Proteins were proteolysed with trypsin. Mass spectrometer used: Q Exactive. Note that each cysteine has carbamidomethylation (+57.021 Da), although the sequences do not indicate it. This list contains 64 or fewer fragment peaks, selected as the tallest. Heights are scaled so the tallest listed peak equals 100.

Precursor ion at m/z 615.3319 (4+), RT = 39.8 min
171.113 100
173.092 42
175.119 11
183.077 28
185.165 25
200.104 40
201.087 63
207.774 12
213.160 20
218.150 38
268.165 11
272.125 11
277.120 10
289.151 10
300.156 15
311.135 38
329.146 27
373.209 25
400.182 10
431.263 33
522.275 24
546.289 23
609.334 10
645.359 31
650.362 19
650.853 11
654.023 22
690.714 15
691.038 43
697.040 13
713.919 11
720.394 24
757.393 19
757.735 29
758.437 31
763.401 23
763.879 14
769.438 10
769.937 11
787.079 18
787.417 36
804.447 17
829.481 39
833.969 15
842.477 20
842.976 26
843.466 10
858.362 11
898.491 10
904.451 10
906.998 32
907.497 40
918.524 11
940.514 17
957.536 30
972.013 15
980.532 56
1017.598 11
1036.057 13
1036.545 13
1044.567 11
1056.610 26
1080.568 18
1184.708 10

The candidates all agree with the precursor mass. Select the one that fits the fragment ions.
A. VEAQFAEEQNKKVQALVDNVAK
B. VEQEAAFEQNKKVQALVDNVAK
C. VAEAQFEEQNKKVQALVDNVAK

VAEAQFEEQNKKVQALVDNVAK (C). Per candidate, the matched b and y ions number 15 for A, 12 for B and 20 for C.

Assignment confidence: 99%
Fragment matches:
171.113,b_2
173.092,int AE-CO
183.077,int AE-H2O
185.165,int LV-CO
200.104,int AQ
201.087,int AE
213.160,int LV
218.150,y_2
272.125,int AEA
277.120,int FE
300.156,b_3
311.135,int EAQ-H2O
329.146,int EAQ
400.182,int AEAQ
431.263,y_4
546.289,y_5
645.359,y_6
654.023,y_17+++
713.919,y_13++
720.394,y_19+++
758.437,y_7
763.401,y_20+++
769.438,y_14-NH3++
769.937,y_14-NH3++ iso1
787.079,y_21+++
787.417,y_21+++ iso1
829.481,y_8
833.969,y_15-NH3++
842.477,y_15++
842.976,y_15++ iso1
898.491,y_16-NH3++
906.998,y_16++
907.497,y_16++ iso1
940.514,y_9-NH3
957.536,y_9
972.013,y_17-NH3++
980.532,y_17++
1036.057,y_18-NH3++
1044.567,y_18++
1056.610,y_10
1184.708,y_11